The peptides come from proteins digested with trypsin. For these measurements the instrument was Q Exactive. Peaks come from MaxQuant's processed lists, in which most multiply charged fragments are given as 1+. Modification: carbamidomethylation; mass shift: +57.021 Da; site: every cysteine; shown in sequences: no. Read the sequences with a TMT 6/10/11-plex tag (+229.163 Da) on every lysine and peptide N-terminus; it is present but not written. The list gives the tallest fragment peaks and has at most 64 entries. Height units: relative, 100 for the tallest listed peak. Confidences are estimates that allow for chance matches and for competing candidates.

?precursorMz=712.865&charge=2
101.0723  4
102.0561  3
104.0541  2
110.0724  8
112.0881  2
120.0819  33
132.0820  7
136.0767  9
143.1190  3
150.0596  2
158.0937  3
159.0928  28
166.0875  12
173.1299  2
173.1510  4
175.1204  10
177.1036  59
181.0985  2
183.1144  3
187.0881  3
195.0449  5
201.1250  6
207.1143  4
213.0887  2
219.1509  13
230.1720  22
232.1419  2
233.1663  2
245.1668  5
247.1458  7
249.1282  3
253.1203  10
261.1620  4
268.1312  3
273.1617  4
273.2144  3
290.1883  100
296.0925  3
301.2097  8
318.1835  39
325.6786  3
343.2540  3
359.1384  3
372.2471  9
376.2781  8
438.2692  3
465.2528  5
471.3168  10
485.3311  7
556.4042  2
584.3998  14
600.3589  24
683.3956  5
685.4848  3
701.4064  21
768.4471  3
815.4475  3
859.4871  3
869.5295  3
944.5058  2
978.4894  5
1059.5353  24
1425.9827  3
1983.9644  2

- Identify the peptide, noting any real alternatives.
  {"AALDTWGDISF": "99%"}

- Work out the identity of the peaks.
  120.0819 [Imm-F]; 159.0928 [Imm-W]; 166.0875 [y1]; 230.1720 [tag ion]; 253.1203 [y2]; 273.2144 [a1]; 301.2097 [b1]; 359.1384 [int. WGD]; 372.2471 [b2]; 485.3311 [b3]; 600.3589 [b4]; 683.3956 [b5-H2O]; 701.4064 [b5]; 944.5058 [b7]; 1059.5353 [b8]

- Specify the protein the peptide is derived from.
  Ribulose bisphosphate carboxylase large chain, chromosomal (cbbL1, Q0K1E0), residues 459 to 469; number of other genes with the same peptide: 1.

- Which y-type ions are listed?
  y1 and y2.

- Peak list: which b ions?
  b1, b2, b3, b4, b5, b7 and b8.

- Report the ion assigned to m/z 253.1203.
  m/z 253.1203 is identified as y2, representing the last 2 residues (SF), charge 1+.